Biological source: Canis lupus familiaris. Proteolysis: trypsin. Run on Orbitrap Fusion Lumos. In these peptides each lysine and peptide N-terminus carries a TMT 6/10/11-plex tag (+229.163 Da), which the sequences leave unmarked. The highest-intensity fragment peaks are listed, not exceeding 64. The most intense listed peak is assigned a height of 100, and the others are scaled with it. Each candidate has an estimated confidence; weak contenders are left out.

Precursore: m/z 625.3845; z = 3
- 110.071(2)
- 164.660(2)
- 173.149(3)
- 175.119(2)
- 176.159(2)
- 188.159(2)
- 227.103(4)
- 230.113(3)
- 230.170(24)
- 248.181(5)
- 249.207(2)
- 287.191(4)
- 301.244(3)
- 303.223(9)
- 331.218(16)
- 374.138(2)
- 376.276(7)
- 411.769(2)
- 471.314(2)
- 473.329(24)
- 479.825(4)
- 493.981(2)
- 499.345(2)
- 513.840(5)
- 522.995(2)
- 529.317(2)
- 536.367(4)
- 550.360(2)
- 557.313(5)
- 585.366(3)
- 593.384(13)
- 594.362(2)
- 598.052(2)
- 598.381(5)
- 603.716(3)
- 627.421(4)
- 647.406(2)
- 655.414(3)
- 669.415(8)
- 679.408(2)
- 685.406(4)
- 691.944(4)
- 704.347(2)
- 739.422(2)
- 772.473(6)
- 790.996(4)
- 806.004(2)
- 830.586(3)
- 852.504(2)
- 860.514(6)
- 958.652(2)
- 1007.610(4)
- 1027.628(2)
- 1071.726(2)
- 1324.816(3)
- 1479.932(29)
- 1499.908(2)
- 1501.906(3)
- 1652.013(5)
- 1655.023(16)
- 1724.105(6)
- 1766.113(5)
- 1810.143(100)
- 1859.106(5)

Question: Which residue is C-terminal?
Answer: The residue is lysine (K).

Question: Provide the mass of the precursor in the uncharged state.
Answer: M = (m/z − 1.00728) × 3 = 1873.132 Da.

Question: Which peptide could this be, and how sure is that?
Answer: TPEM[+15.9949]VIQKPK
Probability correct: 99%

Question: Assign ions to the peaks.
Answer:
- tag ion, 230.170
- a1, 303.223
- b1, 331.218
- int PEM[+15.9949], 374.138
- y1, 376.276
- y4-NH3++, 471.314
- y2, 473.329
- y4++, 479.825
- a3, 529.317
- y5++, 536.367
- b3, 557.313
- b4, 704.347
- b5-CH4SO, 739.422
- y9++, 772.473
- y3, 830.586
- b6-CH4SO, 852.504
- y4, 958.652
- y5, 1071.726
- y9-CH4SO, 1479.932

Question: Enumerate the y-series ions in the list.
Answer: y1, y2, y3, y4, y5 and y9.

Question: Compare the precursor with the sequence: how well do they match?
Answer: Calc. m/z 625.3845, error +0.1 ppm.

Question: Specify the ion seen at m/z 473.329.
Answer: That peak, m/z 473.329, is y2: the last 2 residues (PK), charge 1+.

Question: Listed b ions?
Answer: b1, b3 and b4.